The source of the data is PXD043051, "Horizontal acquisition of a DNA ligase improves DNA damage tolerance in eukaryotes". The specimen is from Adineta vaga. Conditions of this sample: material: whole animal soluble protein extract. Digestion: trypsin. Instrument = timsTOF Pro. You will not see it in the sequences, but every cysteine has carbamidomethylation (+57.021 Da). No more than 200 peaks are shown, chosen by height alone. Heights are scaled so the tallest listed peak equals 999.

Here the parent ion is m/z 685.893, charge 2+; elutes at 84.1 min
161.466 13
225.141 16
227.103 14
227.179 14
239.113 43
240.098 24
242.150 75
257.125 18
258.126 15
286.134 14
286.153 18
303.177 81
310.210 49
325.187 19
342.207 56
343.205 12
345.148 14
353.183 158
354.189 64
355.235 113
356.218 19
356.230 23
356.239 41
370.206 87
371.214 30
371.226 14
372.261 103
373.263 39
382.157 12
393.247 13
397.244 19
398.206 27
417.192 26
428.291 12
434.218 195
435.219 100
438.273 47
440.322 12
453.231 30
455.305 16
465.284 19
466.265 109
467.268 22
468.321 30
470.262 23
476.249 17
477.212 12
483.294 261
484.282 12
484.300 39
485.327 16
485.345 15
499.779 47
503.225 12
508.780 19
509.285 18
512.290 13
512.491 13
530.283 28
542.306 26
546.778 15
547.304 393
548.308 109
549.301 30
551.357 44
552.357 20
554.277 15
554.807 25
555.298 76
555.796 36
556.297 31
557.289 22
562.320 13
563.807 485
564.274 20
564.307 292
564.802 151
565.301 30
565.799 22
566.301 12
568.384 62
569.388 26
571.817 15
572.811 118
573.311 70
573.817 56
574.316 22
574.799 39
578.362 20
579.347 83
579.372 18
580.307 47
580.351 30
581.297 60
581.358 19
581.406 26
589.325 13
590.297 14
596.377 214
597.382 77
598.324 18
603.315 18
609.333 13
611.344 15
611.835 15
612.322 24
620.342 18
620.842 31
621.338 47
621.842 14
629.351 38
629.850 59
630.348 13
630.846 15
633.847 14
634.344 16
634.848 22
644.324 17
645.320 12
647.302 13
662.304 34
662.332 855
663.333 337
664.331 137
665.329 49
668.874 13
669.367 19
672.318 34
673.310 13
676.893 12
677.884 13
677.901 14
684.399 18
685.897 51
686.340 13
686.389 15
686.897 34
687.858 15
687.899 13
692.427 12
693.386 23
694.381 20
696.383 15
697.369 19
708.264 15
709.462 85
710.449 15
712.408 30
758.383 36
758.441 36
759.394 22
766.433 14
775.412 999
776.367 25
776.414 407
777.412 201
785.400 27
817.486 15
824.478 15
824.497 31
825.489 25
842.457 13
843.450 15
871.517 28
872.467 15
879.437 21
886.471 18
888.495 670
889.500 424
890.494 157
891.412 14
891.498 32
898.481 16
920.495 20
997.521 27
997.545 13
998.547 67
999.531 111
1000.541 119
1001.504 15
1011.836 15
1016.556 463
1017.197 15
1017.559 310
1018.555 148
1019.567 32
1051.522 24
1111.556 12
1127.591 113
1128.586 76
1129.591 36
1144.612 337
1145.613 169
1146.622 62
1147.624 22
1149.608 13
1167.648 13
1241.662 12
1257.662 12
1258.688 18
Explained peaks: 547.304 y4 | 662.332 y5 | 775.412 y6 | 888.495 y7 | 242.150 b2 | 370.206 b3 | 483.294 b4 | 596.377 b5 | 709.462 b6 | 824.497 b7 | 644.324 y5-H2O | 758.383 y6-NH3 | 353.183 b3-NH3 | 465.284 b4-H2O | 466.265 b4-NH3 | 578.362 b5-H2O | 579.347 b5-NH3 | 692.427 b6-NH3 | 568.384 a5 | 676.893 parent-H2O++ | 685.897 parent++ | 342.207 int. LLD | 355.235 int. LQL | 468.321 int. LQLL | 354.189 b3-NH3 isotope | 356.239 int. LQL isotope | 467.268 b4-NH3 isotope | 484.300 b4 isotope | 548.308 y4 isotope | 569.388 a5 isotope | 580.351 b5-NH3 isotope | 581.358 b5-NH3 2nd isotope | 597.382 b5 isotope | 663.333 y5 isotope | 664.331 y5 2nd isotope | 665.329 y5 3rd isotope | 776.414 y6 isotope | 777.412 y6 2nd isotope | 889.500 y7 isotope
Match: QLQLLLDDRTR
Assignment confidence: 0.99
Lower-ranked matches: none found
Modifications: none; Monoisotopic mass: 1369.7678 Da; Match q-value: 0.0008; Observed mass: 1369.771 Da